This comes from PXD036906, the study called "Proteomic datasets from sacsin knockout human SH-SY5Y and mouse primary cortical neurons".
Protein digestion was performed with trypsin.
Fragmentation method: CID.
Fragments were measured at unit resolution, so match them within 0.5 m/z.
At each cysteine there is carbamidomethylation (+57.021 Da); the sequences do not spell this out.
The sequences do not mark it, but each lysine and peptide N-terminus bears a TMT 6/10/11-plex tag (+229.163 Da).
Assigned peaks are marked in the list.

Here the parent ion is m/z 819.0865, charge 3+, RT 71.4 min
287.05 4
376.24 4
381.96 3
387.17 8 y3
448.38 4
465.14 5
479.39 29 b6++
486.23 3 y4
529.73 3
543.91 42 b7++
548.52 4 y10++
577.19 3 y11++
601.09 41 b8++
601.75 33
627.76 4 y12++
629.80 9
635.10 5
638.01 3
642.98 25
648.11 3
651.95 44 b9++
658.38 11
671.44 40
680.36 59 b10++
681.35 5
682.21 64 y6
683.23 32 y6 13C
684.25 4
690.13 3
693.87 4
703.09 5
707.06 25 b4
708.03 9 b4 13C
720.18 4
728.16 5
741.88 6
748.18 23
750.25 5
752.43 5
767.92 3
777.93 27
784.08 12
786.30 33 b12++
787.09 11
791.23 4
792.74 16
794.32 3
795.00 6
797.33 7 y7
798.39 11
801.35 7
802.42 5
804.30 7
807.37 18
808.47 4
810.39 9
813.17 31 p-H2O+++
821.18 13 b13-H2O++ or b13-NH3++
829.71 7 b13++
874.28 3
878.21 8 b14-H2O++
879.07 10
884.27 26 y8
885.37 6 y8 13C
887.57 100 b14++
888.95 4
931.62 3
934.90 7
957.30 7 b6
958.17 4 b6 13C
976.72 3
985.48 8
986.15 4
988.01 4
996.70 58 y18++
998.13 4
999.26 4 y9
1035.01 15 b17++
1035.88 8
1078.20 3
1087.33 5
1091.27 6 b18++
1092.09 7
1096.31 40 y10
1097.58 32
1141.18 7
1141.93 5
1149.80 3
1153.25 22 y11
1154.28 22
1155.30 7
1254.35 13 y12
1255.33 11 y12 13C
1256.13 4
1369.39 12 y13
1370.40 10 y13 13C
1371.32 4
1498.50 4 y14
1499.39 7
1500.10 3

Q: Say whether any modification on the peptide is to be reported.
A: No modification to report.

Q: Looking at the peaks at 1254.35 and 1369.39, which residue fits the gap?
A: A gap of 115.04 fits aspartate (D), residue mass 115.03.

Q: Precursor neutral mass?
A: In daltons, 2454.238, from (m/z − 1.00728) × 3.

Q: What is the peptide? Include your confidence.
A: AYGWLHEDTGPDSDPVVIVR (confident, 99%)